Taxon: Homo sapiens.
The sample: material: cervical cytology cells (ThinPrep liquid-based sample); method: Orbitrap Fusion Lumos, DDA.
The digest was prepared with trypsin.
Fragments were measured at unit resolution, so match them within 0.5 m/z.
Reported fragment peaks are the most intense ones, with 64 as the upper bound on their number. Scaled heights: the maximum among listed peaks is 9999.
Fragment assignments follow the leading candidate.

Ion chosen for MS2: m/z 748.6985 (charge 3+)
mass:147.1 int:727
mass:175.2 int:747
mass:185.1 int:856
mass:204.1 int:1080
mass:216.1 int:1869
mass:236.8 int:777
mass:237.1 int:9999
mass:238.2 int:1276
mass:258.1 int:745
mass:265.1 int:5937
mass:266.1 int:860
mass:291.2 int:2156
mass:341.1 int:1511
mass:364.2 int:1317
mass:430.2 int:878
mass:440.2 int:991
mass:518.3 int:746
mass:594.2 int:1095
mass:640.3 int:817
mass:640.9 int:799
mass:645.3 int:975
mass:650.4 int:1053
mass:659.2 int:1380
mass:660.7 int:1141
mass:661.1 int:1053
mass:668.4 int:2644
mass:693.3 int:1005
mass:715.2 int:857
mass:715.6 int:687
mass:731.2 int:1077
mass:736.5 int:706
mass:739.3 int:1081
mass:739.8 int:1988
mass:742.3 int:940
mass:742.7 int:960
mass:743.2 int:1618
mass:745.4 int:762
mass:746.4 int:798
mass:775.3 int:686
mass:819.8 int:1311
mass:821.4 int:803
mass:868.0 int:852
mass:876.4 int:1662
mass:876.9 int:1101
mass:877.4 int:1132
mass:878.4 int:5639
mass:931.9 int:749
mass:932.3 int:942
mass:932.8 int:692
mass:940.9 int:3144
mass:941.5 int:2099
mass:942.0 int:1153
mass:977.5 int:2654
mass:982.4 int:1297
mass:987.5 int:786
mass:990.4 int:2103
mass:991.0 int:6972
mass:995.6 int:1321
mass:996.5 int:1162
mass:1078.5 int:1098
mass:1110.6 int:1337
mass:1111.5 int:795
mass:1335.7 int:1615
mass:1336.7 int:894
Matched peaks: 147.1 [y1 +K] | 204.1 [y2 +G] | 291.2 [y3 +S] | 518.3 [y5 +NI] | 775.3 [y7 +QE] | 995.6 [y9 +GY] | 1110.6 [y10 +D] | 1335.7 [y12 +PK] | 668.4 [y12 2+] | 819.8 [y15 2+ +SKS] | 876.4 [y16 2+ +N] | 940.9 [y17 2+ +E] | 990.4 [y18 2+ +V] | 715.2 [y19 3+ +Y] | 265.1 [b2 +TY] | 364.2 [b3 +V] | 931.9 [y17-H2O 2+] | 237.1 [a2] | 645.3 [b12-NH3 2+ or b12-H2O 2+] | 977.5 [b17 2+ or y9-H2O] | 742.7 [precursor-H2O 3+] | 1111.5 [y10 isotope] | 1336.7 [y12 isotope]
Likeliest peptide: TYVENSKSPKDGYQENISGK
Confidence in the match: 0.99
Molecular formula: C96H150N26O36
Calculated mass: 2243.0706 Da
Backbone bonds with an ion: 13 of 19
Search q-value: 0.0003
Taxon: Homo sapiens